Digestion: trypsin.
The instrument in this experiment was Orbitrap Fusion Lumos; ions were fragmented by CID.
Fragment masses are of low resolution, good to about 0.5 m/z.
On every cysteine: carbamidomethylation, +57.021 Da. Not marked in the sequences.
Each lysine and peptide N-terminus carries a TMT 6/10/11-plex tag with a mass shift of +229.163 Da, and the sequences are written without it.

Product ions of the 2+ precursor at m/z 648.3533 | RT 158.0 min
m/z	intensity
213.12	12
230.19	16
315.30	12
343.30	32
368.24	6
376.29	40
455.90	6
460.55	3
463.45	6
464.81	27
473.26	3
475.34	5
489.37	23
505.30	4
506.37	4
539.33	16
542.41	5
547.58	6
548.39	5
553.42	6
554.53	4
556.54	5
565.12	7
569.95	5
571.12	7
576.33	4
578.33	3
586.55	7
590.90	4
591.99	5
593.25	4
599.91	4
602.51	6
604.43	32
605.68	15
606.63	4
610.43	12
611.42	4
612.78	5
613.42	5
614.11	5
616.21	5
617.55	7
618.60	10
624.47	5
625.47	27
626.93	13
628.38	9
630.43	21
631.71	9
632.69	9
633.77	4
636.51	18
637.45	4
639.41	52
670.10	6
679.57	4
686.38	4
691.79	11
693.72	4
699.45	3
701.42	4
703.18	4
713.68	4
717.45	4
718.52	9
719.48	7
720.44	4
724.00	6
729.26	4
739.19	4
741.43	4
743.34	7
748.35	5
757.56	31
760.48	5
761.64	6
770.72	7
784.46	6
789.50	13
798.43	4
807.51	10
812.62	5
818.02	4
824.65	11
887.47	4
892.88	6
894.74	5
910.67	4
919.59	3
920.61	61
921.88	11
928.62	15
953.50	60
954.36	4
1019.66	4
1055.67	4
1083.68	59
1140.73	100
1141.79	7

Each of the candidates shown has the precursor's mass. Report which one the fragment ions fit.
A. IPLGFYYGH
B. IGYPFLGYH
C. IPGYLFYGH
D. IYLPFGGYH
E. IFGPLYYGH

Candidate A: IPLGFYYGH. Ion types: b and y; matched: 13 for A, 8 for B, 8 for C, 6 for D and 10 for E.

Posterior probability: 0.99
Fragment matches:
1140.73: b8
920.61: b6
953.50: y8
1083.68: b7
639.41: parent-H2O²⁺
376.29: y3
343.30: b1
757.56: b5
539.33: y4
315.30: a1
213.12: y2
610.43: b4
1141.79: b8 iso1
743.34: y6
553.42: b3
611.42: b4 iso1
1055.67: a7
954.36: y8 iso1
686.38: y5